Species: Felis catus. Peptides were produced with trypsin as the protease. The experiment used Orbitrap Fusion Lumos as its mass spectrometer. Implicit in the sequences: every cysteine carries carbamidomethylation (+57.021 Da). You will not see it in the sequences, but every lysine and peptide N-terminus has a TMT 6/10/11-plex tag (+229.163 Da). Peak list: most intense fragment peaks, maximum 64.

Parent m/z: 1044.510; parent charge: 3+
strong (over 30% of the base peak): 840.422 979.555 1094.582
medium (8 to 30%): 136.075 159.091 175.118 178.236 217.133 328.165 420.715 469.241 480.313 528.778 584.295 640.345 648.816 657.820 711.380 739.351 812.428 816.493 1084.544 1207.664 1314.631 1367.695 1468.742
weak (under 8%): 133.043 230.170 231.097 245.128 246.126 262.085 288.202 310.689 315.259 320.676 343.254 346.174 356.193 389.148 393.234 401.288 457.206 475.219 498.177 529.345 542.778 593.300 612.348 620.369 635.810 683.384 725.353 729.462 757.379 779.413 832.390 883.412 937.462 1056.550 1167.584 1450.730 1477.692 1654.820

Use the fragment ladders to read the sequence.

Taking the precursor at m/z 1044.510 with its charge of 3+, we get a neutral mass of 3130.508 Da.

y series from the C-terminal end, starting value H2O + H+ (19.018):
y1 175.118: +156.100 = R
y2 288.202: +113.084 = L/I
y3 401.288: +113.086 = L/I
y4 529.345: +128.057 = Q
y6 729.462: +200.117 = a gap (could be L/I + S, or T + V, in either order)
y7 816.493: +87.031 = S
y8 979.555: +163.062 = Y
y9 1094.582: +115.027 = D
y10 1207.664: +113.082 = L/I
y11 1367.695: +160.031 = C(+57.02)
y12 1468.742: +101.047 = T
y13 1654.820: +186.078 = W
From the final y ion to the whole peptide (MH+): 1476.70 = residues left unassigned

From the N-terminus, the b series, with one proton (1.007) as its origin:
b1 343.254: +342.247 = L/I with the terminal +229.16
b2 480.313: +137.059 = H
b3 640.345: +160.032 = C(+57.02)
b4 711.380: +71.035 = A
b5 840.422: +129.042 = E
b7 1084.544: +244.122 = a gap (could be F + P, or L/I + M, in either order)
b9 1314.631: +230.087 = a gap (could be E + T, in either order)
b10 1477.692: +163.061 = Y

What the steps support is LHCAE[244.122 Da][230.087 Da]YWTCLDYS[200.117 Da]QLLR; they leave the rest open. L is written for L/I.

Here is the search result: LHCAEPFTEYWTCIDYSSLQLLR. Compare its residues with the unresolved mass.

PF weighs 244.121, for the gap of 244.122.
TE weighs 230.090, for the gap of 230.087.
SL weighs 200.116, for the gap of 200.117.
Calculated mass 3130.510 Da; observed 3130.508 Da.

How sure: 0.99
What each peak is:
133.043: imm(C(cam))
136.075: imm(Y)
159.091: imm(W)
175.118: y1+
217.133: int(PF-CO)
230.170: tag ion
231.097: int(TE)
245.128: int(PF)
262.085: int(TC)
288.202: y2+
315.259: a1+
320.676: b3++
328.165: int(PFT-H2O)
343.254: b1+
346.174: int(PFT)
356.193: b4++
389.148: int(CID)
401.288: y3+
420.715: b5++
469.241: b6++
475.219: int(EPFT)
480.313: b2+
498.177: int(HCAE)
529.345: y4+
542.778: b7++
584.295: b8-H2O++
593.300: b8++
612.348: a3+
640.345: b3+
648.816: b9-H2O++
657.820: b9++
683.384: a4+
711.380: b4+
729.462: y6+
739.351: b10++
812.428: a5+
816.493: y7+
832.390: b11++
840.422: b5+
979.555: y8+
1056.550: a7+
1084.544: b7+
1094.582: y9+
1167.584: b8-H2O+
1207.664: y10+
1314.631: b9+
1367.695: y11+
1450.730: y12-H2O+
1468.742: y12+
1477.692: b10+
1654.820: y13+